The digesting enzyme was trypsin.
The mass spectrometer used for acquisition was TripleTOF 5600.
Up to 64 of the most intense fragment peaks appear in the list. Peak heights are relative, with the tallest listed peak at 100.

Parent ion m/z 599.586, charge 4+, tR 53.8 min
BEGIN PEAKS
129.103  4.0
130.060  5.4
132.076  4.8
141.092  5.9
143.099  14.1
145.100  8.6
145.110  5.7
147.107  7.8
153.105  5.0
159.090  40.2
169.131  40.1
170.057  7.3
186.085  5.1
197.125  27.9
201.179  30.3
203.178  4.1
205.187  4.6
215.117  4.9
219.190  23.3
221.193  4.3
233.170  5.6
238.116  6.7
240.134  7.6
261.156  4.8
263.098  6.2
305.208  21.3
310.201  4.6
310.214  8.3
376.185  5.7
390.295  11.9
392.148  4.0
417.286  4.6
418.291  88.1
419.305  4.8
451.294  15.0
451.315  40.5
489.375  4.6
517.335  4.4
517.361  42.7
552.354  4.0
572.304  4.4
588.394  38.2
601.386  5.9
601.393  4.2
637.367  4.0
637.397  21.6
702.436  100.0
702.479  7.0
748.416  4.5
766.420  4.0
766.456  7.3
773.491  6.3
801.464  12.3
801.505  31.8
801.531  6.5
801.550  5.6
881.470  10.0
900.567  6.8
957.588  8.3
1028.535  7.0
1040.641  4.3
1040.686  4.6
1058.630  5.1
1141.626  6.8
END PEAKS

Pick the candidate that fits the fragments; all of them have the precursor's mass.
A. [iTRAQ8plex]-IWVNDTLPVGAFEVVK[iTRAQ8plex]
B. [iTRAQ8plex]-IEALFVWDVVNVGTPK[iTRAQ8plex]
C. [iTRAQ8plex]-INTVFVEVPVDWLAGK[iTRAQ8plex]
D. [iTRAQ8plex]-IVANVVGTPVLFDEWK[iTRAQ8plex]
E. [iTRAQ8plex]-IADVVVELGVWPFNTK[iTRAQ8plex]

It's D: [iTRAQ8plex]-IVANVVGTPVLFDEWK[iTRAQ8plex]. Matching the b and y ions to the spectrum gives 2 for A, 2 for B, 2 for C, 15 for D and 3 for E.

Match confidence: 99%
Assigned peaks: y1 +K[iTRAQ8plex] 451.32, y2 +W 637.40, y3 +E 766.46, y4 +D 881.47, y5 +F 1028.54, y6 +L 1141.63, y10(2+) 748.42, b1 +[iTRAQ8plex]-I 418.29, b2 +V 517.36, b3 +A 588.39, b4 +N 702.44, b5 +V 801.51, b6 +V 900.57, b7 +G 957.59, b8 +T 1058.63, b8-18 1040.64, a1 390.30, a2 489.38, PV-28 internal 169.13, AN internal 186.09, PV internal 197.13, LF internal 261.16, FD internal 263.10, PVL internal 310.21, LFD internal 376.19, FDE internal 392.15, PVLFD internal 572.30, immonium W 159.09, cleaved tag 305.21